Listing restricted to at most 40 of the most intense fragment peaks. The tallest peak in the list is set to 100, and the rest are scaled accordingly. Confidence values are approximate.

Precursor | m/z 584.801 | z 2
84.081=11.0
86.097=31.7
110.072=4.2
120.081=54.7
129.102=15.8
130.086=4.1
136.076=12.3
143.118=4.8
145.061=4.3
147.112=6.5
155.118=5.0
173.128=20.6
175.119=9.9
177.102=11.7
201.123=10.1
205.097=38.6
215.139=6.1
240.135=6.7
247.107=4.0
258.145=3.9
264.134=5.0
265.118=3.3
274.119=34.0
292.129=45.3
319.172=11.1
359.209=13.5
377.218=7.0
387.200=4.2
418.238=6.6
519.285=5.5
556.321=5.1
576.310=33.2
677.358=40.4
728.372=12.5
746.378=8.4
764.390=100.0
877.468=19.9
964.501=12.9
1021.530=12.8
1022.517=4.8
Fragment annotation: 175.119 (y1), 319.172 (y3), 418.238 (y4), 519.285 (y5), 576.310 (y6), 677.358 (y7), 764.390 (y8), 877.468 (y9), 964.501 (y10), 1021.530 (y11), 205.097 (b2), 292.129 (b3), 746.378 (y8-H2O), 274.119 (b3-H2O), 387.200 (b4-H2O), 177.102 (a2), 264.134 (a3), 145.061 (internal GS), 173.128 (internal SL-CO), 201.123 (internal SL), 240.135 (internal GSL-H2O), 258.145 (internal GSL), 86.097 (immonium L/I), 120.081 (immonium F)
What it could be:
- FGSLSTGTVGSR (prob. 0.99)
Elemental formula: C49H81N15O18; Calculated monoisotopic mass: 1167.5884 Da; Matched intensity: 82%; Bond coverage: 10 of 11; From protein: PRA1 family protein (BJF96_g10107, A0A2J8FKR5); Neutral mass: 1167.587 Da

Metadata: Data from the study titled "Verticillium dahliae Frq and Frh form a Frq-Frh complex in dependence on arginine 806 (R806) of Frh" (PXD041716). The sample material stems from Verticillium dahliae JR2. Sample details: strain: JR2; material: mycelium; medium: simulated xylem medium; time: 2 days; extract: GFP pull-down eluate. Digestion of the proteins employed trypsin. Spectrometer: Q Exactive HF. Charge deconvolution was applied to those fragments whose charge was readable.